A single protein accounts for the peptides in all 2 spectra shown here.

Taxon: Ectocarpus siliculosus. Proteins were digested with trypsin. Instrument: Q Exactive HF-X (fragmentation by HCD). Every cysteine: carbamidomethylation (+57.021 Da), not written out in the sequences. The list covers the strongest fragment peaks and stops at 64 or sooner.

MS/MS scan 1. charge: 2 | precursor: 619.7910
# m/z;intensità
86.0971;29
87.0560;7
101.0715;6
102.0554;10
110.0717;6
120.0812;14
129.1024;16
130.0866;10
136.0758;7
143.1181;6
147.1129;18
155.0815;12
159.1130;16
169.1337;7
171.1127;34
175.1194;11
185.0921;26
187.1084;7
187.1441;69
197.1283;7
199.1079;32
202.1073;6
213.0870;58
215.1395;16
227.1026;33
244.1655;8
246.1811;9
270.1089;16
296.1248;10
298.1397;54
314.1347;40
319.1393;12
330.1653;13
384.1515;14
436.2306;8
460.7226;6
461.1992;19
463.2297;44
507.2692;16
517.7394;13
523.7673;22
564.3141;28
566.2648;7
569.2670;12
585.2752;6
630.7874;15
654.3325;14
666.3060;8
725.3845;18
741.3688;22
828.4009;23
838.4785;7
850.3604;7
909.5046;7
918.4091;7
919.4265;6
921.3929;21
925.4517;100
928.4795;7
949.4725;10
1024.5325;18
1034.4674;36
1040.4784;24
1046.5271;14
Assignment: TPDPSSFAFNR
Probability: 99%
Assigned peaks: y1 175.1194; y3 436.2306; y4 507.2692; y5 654.3325; y6 741.3688; y7 828.4009; y8 925.4517; y8(2+) 463.2297; y9 1040.4784; y10(2+) 569.2670; b2 199.1079; b3 314.1347; b3-H2O 296.1248; a2 171.1127; N immonium 87.0560; F immonium 120.0812
Another precursor seems to contribute: SVEMHHEALPEAVPGDNVGFNVK (4+), giving y1 147.1129; b2 187.1084; y2 246.1811; y5 564.3141; b8 921.3929; y9 949.4725; b9 1034.4674; y10 1046.5271

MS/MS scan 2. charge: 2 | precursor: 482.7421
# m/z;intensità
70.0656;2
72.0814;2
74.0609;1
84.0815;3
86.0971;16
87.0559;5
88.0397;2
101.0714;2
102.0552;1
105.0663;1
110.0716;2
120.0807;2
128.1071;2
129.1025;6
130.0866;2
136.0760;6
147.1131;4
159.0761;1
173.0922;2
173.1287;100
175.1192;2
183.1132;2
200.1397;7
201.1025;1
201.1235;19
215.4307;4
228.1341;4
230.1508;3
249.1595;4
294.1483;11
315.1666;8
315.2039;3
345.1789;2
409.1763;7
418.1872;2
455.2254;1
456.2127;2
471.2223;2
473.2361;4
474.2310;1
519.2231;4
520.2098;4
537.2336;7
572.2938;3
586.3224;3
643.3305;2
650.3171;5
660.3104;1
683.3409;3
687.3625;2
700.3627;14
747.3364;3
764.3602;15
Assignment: SINIQDM[Oxidation]K
Probability: 99%
Assigned peaks: y1 147.1131; y2 294.1483; y3 409.1763; y4 537.2336; y5 650.3171; y6 764.3602; b2 201.1235; b3 315.1666; y1-H2O 129.1025; y1-NH3 130.0866; y2-CH4SO 230.1508; y3-CH4SO 345.1789; y4-CH4SO 473.2361; y4-H2O 519.2231; y4-NH3 520.2098; y5-CH4SO 586.3224; y6-CH4SO 700.3627; y6-NH3 747.3364; b2-H2O 183.1132; a2 173.1287; precursor-NH3(2+) 474.2310; IN-CO internal 200.1397; IN internal 228.1341; NIQD internal 471.2223; K-NH3 immonium 84.0815; L/I immonium 86.0971; N immonium 87.0559; D immonium 88.0397; Q immonium 101.0714

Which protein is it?
PsbP C-terminal domain-containing protein (Esi_0038_0085, D8LLZ3).

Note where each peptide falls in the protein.
SINIQDMK (116-123), TPDPSSFAFNR (212-222).

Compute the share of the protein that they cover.
The peptides cover 19 of the 223 residues, i.e. 9%.